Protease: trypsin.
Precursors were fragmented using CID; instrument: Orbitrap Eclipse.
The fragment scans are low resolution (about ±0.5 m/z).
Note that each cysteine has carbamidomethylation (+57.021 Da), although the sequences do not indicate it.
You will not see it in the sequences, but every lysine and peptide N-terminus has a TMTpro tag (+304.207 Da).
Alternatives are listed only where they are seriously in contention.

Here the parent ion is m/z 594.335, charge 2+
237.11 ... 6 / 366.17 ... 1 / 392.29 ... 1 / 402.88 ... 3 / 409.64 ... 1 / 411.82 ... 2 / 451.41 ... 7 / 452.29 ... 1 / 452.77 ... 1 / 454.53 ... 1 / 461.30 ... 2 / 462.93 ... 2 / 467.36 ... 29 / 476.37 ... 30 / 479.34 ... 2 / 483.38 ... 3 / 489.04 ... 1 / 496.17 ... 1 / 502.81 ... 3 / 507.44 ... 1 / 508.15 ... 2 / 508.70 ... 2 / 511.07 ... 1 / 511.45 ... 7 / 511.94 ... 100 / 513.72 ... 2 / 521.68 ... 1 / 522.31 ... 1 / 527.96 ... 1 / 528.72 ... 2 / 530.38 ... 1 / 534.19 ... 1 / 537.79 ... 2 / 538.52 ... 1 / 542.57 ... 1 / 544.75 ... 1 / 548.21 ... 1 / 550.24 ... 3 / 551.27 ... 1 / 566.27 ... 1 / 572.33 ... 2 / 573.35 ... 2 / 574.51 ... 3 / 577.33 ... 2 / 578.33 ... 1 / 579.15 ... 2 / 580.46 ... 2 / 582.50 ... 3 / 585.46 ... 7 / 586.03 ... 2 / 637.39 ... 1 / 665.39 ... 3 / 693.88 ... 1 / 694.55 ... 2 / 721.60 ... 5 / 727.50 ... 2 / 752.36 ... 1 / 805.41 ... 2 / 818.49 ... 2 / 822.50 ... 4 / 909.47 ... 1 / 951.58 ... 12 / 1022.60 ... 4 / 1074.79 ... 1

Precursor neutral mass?
1186.655 Da, the result of (m/z minus 1.00728) times 2.

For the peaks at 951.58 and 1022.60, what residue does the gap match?
The step is 71.02; alanine (A) has residue mass 71.04 and matches it.

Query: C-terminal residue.
Phenylalanine, F.

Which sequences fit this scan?
GVIFTEAF
Est. probability: 99%
Runners-up: n/a

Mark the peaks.
y2	237.11
y4	467.36
b2	461.30
b3	574.51
b4	721.60
b5	822.50
b6	951.58
b7	1022.60
prec-H2O(2+)	585.46

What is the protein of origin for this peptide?
E3 UFM1-protein ligase 1 (Ufl1, Q8CCJ3), residues 175 to 182.

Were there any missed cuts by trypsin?
No, none.

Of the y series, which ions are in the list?
y2 and y4.